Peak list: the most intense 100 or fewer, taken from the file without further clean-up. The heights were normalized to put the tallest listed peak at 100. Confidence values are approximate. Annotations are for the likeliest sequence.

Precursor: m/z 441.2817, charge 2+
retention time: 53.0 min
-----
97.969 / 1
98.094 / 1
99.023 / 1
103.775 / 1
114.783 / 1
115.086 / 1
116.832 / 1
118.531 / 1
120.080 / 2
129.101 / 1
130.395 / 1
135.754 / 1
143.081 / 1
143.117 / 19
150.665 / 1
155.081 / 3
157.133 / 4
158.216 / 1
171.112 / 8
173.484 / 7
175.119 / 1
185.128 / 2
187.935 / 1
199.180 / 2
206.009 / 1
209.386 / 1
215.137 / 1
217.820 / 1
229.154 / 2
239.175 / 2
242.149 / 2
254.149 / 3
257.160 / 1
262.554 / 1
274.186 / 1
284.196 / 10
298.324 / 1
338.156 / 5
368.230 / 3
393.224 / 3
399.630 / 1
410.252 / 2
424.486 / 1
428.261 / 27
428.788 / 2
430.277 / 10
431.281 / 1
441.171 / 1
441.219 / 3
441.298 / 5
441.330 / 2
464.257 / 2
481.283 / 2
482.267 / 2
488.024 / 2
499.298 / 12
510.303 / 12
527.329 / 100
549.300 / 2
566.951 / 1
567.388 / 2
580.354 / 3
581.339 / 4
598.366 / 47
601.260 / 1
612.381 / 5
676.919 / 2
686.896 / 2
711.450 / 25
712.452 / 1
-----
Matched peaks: 274.186 (y(2)+) | 430.277 (y(4)+) | 527.329 (y(5)+) | 598.366 (y(6)+) | 711.450 (y(7)+) | 171.112 (b(2)+) | 284.196 (b(3)+) | 257.160 (y(2)-NH3+) | 510.303 (y(5)-NH3+) | 581.339 (y(6)-NH3+) | 143.117 (a(2)+) | 155.081 (internal PG) | 157.133 (internal IA-CO) | 185.128 (internal IA) | 254.149 (internal PGV) | 410.252 (internal PGVR) | 431.281 (y(4)+ isotope) | 712.452 (y(7)+ isotope)
Matches:
1) GLIAPGVRV [confident, 99%]
Calculated monoisotopic mass: 880.5494 Da | Share of listed intensity explained: 67% | Protein: DNA-directed RNA polymerase II subunit RPB2 (POLR2B, P30876) | Taxon: Homo sapiens | Order not shown by the fragments: G1-L2, G6-V7, R8-V9

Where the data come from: The sample was prepared from Homo sapiens. Sample conditions: run type: fraction series; strain: SK-N-MC expressing HLA-A*02:01; material: cells; health: Ewing sarcoma; treatment: untreated; extract: HLA class I peptides (bb7.2 immunoprecipitation); fraction: 10. Protease: none. Which instrument? Orbitrap Fusion.